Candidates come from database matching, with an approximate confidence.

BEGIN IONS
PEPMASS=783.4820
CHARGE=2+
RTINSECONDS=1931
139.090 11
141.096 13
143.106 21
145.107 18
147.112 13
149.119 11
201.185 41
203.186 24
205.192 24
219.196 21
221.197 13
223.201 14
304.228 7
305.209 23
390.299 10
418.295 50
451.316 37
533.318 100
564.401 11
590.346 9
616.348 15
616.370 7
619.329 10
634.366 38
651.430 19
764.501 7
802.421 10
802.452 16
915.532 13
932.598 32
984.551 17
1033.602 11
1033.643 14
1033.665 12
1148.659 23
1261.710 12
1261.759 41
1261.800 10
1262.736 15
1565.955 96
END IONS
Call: [iTRAQ8plex]-LDTPALSLK[iTRAQ8plex]
Certainty: 0.99
Matched intensity: 57% | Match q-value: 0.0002 | From protein: Collagen type VI alpha 3 chain (COL6A3, A0ABI7X184) | Location: 750-758 | Organism: Felis catus | Precursor neutral mass: 1564.949 Da | Residues whose order the peaks leave open: P4-A5
Peak identities:
451.32: y1
564.40: y2
651.43: y3
764.50: y4
932.60: y6
1033.67: y7
1148.66: y8
418.30: b1
533.32: b2
634.37: b3
802.45: b5
915.53: b6
616.37: b3-H2O
984.55: b7-H2O
390.30: a1
1565.96: precursor
305.21: intact tag

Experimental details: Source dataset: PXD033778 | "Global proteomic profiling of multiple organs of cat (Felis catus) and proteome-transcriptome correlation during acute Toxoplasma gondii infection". Source organism: Felis catus. Sample details: time: 7 days post-infection. Digest: trypsin. Spectra from TripleTOF 5600.